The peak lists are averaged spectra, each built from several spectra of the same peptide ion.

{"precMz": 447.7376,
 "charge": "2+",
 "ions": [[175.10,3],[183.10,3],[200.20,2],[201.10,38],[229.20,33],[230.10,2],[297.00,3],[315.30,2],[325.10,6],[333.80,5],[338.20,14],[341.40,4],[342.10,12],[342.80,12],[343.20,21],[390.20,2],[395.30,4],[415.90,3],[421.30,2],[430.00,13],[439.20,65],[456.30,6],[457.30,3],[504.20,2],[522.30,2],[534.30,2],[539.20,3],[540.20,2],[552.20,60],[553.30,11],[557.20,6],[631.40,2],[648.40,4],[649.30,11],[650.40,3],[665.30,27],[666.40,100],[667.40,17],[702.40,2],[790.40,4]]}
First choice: DLNLTYR
Match probability: 0.99
Monoisotopic mass: 893.4607 Da | Share of listed intensity explained: 67% | Backbone bonds with an ion: 5 of 6 | Protein: 1,4-alpha-glucan branching enzyme GlgB (glgB, P07762) | Residues: 605-611 | Species: Escherichia coli | Residues the ladder does not order: D1-L2
Peak labels: 175.10 y1 | 338.20 y2 | 552.20 y4 | 666.40 y5 | 333.80 y5^2 | 229.20 b2 | 343.20 b3 | 456.30 b4 | 557.20 b5 | 534.30 y4-18 | 648.40 y5-18 | 649.30 y5-17 | 325.10 b3-18 | 539.20 b5-18 | 702.40 b6-18 | 201.10 a2 | 315.30 a3 | 553.30 y4 13C | 650.40 y5-17 13C | 667.40 y5 13C

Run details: The sample was taken from Escherichia coli. The data were collected using CID fragmentation. Fragment masses are of low resolution, good to about 0.5 m/z.